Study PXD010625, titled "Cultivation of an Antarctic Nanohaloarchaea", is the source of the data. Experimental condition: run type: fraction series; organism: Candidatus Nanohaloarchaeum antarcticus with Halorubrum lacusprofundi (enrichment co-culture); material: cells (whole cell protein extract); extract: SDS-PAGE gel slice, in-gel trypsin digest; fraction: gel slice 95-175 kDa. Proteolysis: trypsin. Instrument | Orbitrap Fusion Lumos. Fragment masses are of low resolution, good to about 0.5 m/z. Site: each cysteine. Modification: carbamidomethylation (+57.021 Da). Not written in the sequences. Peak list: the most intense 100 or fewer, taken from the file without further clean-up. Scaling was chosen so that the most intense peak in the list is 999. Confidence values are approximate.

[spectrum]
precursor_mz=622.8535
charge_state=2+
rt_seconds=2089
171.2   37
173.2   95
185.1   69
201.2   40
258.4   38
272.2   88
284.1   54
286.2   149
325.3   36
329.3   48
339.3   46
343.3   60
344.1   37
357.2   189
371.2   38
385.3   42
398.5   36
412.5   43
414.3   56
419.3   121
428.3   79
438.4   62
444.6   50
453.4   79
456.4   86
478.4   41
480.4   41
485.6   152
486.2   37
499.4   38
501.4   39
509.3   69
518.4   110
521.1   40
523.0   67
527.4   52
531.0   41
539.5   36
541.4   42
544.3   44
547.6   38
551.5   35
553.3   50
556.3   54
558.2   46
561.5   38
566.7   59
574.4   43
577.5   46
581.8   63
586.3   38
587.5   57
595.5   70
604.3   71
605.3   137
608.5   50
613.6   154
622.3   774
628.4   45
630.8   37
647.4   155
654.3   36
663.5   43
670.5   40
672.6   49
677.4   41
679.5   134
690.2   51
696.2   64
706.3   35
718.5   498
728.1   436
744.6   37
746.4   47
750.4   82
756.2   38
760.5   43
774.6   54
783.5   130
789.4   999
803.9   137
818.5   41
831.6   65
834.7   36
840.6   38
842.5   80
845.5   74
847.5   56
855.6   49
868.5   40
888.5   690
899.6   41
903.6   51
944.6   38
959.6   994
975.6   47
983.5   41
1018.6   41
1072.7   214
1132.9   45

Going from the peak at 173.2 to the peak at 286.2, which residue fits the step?
With a residue mass of 113.1, leucine or isoleucine (L/I) matches the gap of 113.0.

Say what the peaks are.
mz,ion
173.2,b2
272.2,y2
286.2,b3
329.3,a4
339.3,b4-H2O
357.2,b4
419.3,y3
428.3,a5
438.4,b5-H2O
456.4,b5
499.4,a6
509.3,b6-H2O
518.4,y4
527.4,b6
647.4,y5
718.5,y6
789.4,y7
888.5,y8
959.6,y9
1072.7,y10

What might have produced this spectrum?
TAIAVAAEVFPR
Confidence: 99%

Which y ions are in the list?
y2, y3, y4, y5, y6, y7, y8, y9 and y10.

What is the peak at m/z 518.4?
The ion y4 gives the peak at m/z 518.4; it corresponds to the last 4 residues (VFPR), charge 1+.

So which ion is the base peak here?
The ion at m/z 789.4 is y7, corresponding to the last 7 residues (AAEVFPR), charge 1+.

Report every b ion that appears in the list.
b2, b3, b4, b5 and b6.